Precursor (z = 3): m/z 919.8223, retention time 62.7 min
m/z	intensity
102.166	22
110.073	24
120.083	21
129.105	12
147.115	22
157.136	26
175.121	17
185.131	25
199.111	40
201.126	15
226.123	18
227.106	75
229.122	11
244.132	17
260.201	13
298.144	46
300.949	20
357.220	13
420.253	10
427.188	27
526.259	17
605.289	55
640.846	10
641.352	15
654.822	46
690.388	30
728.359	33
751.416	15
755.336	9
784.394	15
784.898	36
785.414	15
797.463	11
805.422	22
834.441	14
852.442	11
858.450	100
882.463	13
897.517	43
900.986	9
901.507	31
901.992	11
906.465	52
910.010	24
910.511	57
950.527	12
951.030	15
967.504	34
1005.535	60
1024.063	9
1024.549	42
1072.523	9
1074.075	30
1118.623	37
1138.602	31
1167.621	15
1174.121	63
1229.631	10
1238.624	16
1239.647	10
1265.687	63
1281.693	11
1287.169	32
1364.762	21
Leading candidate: LAPEAEVNDGLFHVFIVTDSSVIER
Certainty: confident
Calculated monoisotopic mass: 2756.4021 Da; Mass error: +15.6 ppm; Bond coverage: 17 of 24; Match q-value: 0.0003; Precursor neutral mass: 2756.445 Da
Peak assignments: y(1) = 175.121, y(6) = 690.388, y(7) = 805.422, y(8) = 906.465, y(9) = 1005.535, y(10) = 1118.623, y(11) = 1265.687, y(12) = 1364.762, y(13)(2+) = 751.416, y(16)(2+) = 910.010, y(17)(2+) = 967.504, y(18)(2+) = 1024.549, y(19)(2+) = 1074.075, y(20)(2+) = 1138.602, y(21)(2+) = 1174.121, y(22)(2+) = 1238.624, y(23)(2+) = 1287.169, y(23)(3+) = 858.450, b(2) = 185.131, y(16)-H2O(2+) = 900.986, y(22)-H2O(2+) = 1229.631, a(2) = 157.136, int APE = 298.144, int PEAE = 427.188, int PEAEV = 526.259, immonium H = 110.073, immonium F = 120.083

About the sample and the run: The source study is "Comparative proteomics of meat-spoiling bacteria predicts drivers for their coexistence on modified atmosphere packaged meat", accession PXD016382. The sample: material: bacterial cells; medium: meat simulation medium; time: exponential growth phase. Protease for the digest: trypsin. Run on Q Exactive HF-X, fragmented with HCD.